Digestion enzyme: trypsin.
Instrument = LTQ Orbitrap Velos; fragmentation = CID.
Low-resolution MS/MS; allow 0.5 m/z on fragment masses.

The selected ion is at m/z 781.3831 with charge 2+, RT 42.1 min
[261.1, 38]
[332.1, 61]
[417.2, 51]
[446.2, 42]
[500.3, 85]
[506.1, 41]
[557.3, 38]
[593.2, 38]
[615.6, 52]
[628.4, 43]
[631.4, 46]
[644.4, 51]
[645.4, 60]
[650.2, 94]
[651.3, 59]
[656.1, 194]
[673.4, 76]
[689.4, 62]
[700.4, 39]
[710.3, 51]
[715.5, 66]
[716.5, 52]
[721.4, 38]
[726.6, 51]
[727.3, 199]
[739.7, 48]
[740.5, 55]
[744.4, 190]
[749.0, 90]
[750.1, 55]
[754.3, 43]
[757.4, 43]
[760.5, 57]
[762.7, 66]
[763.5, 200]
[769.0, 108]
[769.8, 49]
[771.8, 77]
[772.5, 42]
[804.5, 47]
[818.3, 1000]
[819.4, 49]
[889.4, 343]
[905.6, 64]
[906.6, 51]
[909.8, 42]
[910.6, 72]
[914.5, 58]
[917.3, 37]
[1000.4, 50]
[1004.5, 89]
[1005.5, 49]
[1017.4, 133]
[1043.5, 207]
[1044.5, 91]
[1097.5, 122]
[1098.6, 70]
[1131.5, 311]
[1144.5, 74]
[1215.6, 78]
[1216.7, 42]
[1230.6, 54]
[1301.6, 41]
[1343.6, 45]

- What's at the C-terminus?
  Arginine, written R.

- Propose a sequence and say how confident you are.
  LFAVNQAPAGSDTDR
Estimated confidence: confident, 99%
Alternatives: none

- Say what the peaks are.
  261.1 -> b2 | 332.1 -> b3 | 500.3 -> y10-18^2+ | 506.1 -> y4 | 593.2 -> y5 | 645.4 -> a6 | 650.2 -> y6 | 673.4 -> b6 | 721.4 -> y7 | 727.3 -> b7-17 | 744.4 -> b7 | 772.5 -> prec-18^2+ | 818.3 -> y8 | 819.4 -> y8 13C | 889.4 -> y9 | 1000.4 -> y10-17 | 1017.4 -> y10 | 1131.5 -> y11 | 1230.6 -> y12 | 1301.6 -> y13

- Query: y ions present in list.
  y4, y5, y6, y7, y8, y9, y10, y11, y12 and y13.

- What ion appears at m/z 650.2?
  For m/z 650.2, the assignment is y6: the last 6 residues (GSDTDR), charge 1+.

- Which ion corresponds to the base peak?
  m/z 818.3 is y8: the last 8 residues (PAGSDTDR), charge 1+.